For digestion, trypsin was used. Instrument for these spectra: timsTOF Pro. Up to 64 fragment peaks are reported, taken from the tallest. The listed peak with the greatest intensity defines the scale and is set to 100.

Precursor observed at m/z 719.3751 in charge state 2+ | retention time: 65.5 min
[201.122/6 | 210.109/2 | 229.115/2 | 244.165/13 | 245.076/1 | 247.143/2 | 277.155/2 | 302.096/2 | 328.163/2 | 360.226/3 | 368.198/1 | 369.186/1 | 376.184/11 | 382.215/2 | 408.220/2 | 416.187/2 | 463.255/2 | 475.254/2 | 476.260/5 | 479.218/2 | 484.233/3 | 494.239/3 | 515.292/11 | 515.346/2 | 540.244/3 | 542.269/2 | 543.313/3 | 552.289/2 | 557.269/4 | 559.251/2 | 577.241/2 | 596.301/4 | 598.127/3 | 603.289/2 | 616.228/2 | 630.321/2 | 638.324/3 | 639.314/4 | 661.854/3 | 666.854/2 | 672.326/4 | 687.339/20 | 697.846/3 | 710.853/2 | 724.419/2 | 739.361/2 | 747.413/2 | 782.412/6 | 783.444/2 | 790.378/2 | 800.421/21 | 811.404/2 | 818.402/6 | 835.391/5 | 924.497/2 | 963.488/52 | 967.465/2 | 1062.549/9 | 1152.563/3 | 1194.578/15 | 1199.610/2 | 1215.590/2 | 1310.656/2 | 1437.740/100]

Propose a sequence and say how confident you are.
{"DLFVYLGDRDPK": "high, 99%"}

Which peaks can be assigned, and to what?
prec+ 1437.74; y8+ 963.49; y7+ 800.42; y6+ 687.34; b10+ 1194.58; y2+ 244.17; y4+ 515.29; b3+ 376.18; y9+ 1062.55; y7-H2O+ 782.41; a2+ 201.12; y10-H2O++ 596.30; y11++ 661.85; b5+ 638.32; int LFV 360.23; int YL 277.16; int FV 247.14; b2+ 229.12; y5+ 630.32; prec-NH3++ 710.85; b4+ 475.25; int RDP 369.19

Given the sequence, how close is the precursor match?
From the calculated m/z, 719.3723, an error of +3.9 ppm follows.

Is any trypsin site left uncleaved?
n = 1; after R9.